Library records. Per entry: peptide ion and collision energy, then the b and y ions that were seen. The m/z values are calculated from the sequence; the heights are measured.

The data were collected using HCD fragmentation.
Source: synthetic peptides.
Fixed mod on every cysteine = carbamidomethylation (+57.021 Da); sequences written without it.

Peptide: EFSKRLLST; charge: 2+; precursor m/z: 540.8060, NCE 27
1. 120.066 : 31 (y1)
2. 207.098 : 50 (y2)
3. 277.118 : 26 (b2)
4. 320.182 : 6 (y3)
5. 359.235 : 2 (y6^2)
6. 364.150 : 4 (b3)
7. 381.219 : 3 (b6^2)
8. 402.751 : 48 (y7^2)
9. 433.266 : 2 (y4)
10. 437.761 : 31 (b7^2)
11. 476.285 : 86 (y8^2)
12. 481.277 : 69 (b8^2)
13. 589.367 : 31 (y5)
14. 648.346 : 8 (b5)
15. 717.462 : 21 (y6)
16. 761.430 : 14 (b6)
17. 804.494 : 100 (y7)
18. 874.515 : 29 (b7)
19. 951.562 : 11 (y8)
20. 961.547 : 13 (b8)

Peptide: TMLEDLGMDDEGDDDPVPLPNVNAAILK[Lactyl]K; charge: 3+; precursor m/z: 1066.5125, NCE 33
1. 147.113 : 9 (y1)
2. 233.095 : 19 (b2)
3. 346.180 : 8 (b3)
4. 347.229 : 22 (y2)
5. 460.313 : 22 (y3)
6. 475.222 : 5 (b4)
7. 570.343 : 97 (y10^2)
8. 573.397 : 13 (y4)
9. 590.249 : 12 (b5)
10. 626.885 : 5 (y11^2)
11. 644.434 : 16 (y5)
12. 675.411 : 16 (y12^2)
13. 703.333 : 11 (b6)
14. 715.471 : 15 (y6)
15. 760.355 : 5 (b7)
16. 829.514 : 28 (y7)
17. 891.395 : 7 (b8)
18. 928.583 : 18 (y8)
19. 1006.422 : 4 (b9)
20. 1042.625 : 14 (y9)
21. 1121.449 : 5 (b10)
22. 1139.678 : 100 (y10)
23. 1250.492 : 3 (b11)
24. 1252.762 : 7 (y11)
25. 1349.815 : 93 (y12)
26. 1422.540 : 2 (b13)
27. 1545.936 : 2 (y14)
28. 1548.741 : 13 (y28^2)
29. 1652.594 : 8 (b15)

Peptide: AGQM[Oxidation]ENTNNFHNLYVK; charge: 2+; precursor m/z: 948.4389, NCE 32
1. 129.066 : 22 (b2)
2. 147.113 : 57 (y1)
3. 246.181 : 84 (y2)
4. 257.124 : 77 (b3)
5. 404.160 : 44 (b4)
6. 409.245 : 100 (y3)
7. 522.329 : 42 (y4)
8. 533.202 : 15 (b5)
9. 636.372 : 63 (y5)
10. 682.341 : 18 (y11^2)
11. 744.320 : 23 (b13^2)
12. 748.293 : 15 (b7)
13. 773.430 : 90 (y6)
14. 820.380 : 20 (y13^2)
15. 825.852 : 12 (b14^2)
16. 920.499 : 36 (y7)
17. 1034.542 : 27 (y8)
18. 1148.585 : 46 (y9)
19. 1249.632 : 55 (y10)
20. 1260.506 : 14 (b11)
21. 1363.675 : 50 (y11)
22. 1374.549 : 18 (b12)
23. 1487.633 : 19 (b13)
24. 1492.718 : 49 (y12)
25. 1650.697 : 14 (b14)

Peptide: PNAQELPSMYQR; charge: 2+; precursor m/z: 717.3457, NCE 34
1. 175.119 : 65 (y1)
2. 212.103 : 48 (b2)
3. 283.140 : 24 (b3)
4. 411.199 : 10 (b4)
5. 540.241 : 6 (b5)
6. 684.313 : 5 (y5)
7. 781.366 : 100 (y6)
8. 894.450 : 34 (y7)
9. 1023.493 : 35 (y8)
10. 1151.551 : 20 (y9)
11. 1222.589 : 91 (y10)
12. 1336.631 : 13 (y11)

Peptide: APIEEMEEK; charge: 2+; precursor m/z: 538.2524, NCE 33
1. 147.113 : 100 (y1)
2. 169.097 : 40 (b2)
3. 276.155 : 31 (y2)
4. 282.181 : 4 (b3)
5. 502.734 : 56 (y8^2)
6. 536.238 : 19 (y4)
7. 665.281 : 18 (y5)
8. 794.324 : 85 (y6)
9. 907.408 : 73 (y7)
10. 1004.461 : 10 (y8)

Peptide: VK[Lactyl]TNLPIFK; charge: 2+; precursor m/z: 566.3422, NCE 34
1. 147.113 : 27 (y1)
2. 258.145 : 2 (b4^2)
3. 294.181 : 43 (y2)
4. 300.192 : 36 (b2)
5. 363.213 : 1 (b6^2)
6. 401.239 : 6 (b3)
7. 407.265 : 6 (y3)
8. 504.318 : 94 (y4)
9. 515.282 : 4 (b4)
10. 516.808 : 7 (y8^2)
11. 617.402 : 13 (y5)
12. 628.366 : 13 (b5)
13. 725.419 : 3 (b6)
14. 731.445 : 18 (y6)
15. 832.493 : 100 (y7)
16. 838.503 : 2 (b7)
17. 1032.609 : 24 (y8)

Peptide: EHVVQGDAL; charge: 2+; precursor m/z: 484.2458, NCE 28
1. 132.102 : 100 (y1)
2. 203.139 : 52 (y2)
3. 267.109 : 40 (b2)
4. 297.156 : 13 (b5^2)
5. 325.666 : 5 (b6^2)
6. 366.177 : 74 (b3)
7. 383.180 : 16 (b7^2)
8. 465.246 : 53 (b4)
9. 503.246 : 3 (y5)
10. 593.304 : 48 (b5)
11. 650.326 : 12 (b6)
12. 765.353 : 99 (b7)
13. 836.390 : 96 (b8)